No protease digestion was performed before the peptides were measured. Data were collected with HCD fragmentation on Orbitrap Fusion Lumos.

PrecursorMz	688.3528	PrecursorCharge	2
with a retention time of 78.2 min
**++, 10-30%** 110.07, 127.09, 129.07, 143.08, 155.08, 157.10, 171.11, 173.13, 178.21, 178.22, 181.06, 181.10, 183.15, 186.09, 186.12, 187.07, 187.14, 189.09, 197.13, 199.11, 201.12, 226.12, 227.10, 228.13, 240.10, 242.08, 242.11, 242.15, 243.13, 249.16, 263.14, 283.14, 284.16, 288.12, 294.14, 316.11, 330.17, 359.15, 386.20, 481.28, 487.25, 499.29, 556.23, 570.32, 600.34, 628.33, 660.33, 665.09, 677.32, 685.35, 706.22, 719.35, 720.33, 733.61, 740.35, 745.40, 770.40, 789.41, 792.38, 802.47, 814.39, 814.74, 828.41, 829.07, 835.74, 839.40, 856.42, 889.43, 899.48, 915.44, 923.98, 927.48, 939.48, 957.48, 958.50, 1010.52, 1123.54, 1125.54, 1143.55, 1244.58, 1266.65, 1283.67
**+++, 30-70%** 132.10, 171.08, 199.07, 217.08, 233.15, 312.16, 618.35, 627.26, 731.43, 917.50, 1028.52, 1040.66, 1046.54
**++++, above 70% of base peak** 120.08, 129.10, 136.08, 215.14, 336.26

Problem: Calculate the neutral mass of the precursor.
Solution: Neutral mass: 1374.691 Da; formula: (m/z − 1.00728) × 2.

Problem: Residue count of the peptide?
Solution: Residue count: 13.

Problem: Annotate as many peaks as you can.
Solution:
y1	132.10
y2	233.15
y6	618.35
y7	731.43
y8	802.47
y9	917.50
y10	1046.54
b2	217.08
b3	330.17
b9	957.48
b10	1028.52
b11	1143.55
b12	1244.58
y2-18	215.14
y6-18	600.34
y9-18	899.48
b2-18	199.07
b3-18	312.16
b5-18	556.23
b6-18	627.26
b7-18	740.35
b9-18	939.48
b10-18	1010.52
b11-18	1125.54
a2	189.09
int(ADT)	288.12
int(EDA)	316.11
int(AADT)	359.15
int(KAAD)	386.20

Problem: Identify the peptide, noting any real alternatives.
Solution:
1. ESIEDALKAADTI (prob. 0.99)